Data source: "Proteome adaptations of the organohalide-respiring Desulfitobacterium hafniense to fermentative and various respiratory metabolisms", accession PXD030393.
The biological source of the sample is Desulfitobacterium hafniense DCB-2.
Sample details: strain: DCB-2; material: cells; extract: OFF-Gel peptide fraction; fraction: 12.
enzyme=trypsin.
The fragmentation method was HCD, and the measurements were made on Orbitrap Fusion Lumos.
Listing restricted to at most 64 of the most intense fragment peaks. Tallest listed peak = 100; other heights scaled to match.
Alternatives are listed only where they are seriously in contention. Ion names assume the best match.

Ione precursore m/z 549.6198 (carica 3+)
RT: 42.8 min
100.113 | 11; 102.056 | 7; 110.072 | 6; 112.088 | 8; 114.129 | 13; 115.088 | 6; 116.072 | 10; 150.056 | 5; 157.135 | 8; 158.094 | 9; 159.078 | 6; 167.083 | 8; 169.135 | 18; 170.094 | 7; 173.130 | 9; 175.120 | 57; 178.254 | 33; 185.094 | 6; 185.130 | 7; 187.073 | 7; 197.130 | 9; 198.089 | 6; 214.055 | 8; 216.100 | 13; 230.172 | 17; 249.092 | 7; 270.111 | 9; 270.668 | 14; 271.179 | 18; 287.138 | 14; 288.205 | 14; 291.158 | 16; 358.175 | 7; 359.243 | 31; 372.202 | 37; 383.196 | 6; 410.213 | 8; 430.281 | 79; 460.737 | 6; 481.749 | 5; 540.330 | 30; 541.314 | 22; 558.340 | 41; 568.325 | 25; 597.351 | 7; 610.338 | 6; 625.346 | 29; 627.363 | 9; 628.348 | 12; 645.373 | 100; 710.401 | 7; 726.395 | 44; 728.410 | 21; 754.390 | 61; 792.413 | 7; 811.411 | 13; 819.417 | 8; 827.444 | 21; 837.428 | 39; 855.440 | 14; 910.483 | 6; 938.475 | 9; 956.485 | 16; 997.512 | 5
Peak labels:
175.120 → y1 +R
288.205 → y2 +I
359.243 → y3 +A
430.281 → y4 +A
558.340 → y5 +Q
645.373 → y6 +S
792.413 → y7 +M[Oxidation]
216.100 → b3 +GGT
372.202 → b4 +R
568.325 → b6 +PV
625.346 → b7 +G
754.390 → b8 +E
855.440 → b9 +T
158.094 → y1-NH3
271.179 → y2-NH3
541.314 → y5-NH3
627.363 → y6-H2O
628.348 → y6-NH3
728.410 → y7-CH4SO
198.089 → b3-H2O
837.428 → b9-H2O
938.475 → b10-CH4SO
540.330 → a6
597.351 → a7
726.395 → a8
827.444 → a9
157.135 → internal-AI-CO
159.078 → internal-GT
169.135 → internal-PV-CO
185.130 → internal-AI
187.073 → internal-GE
197.130 → internal-PV
249.092 → internal-TM[Oxidation]
287.138 → internal-SQA
358.175 → internal-SQAA
383.196 → internal-PVGE
102.056 → imm. E
112.088 → imm. R-NH3
Interpretation: GGTRPVGETM[Oxidation]SQAAIR
Estimated probability: 99%
Modifications: oxidation on M10
Elemental formula: C66H115N23O24S
Monoisotopic mass: 1645.8206 Da
Error: +10.3 ppm
Explained intensity: 77%
From protein: Cobyric acid synthase (cobQ, B8G242)
Location: 470-485
Species: Desulfitobacterium hafniense
Measured neutral mass: 1645.838 Da
Order not fixed by the main ion series: G1-T3, P5-V6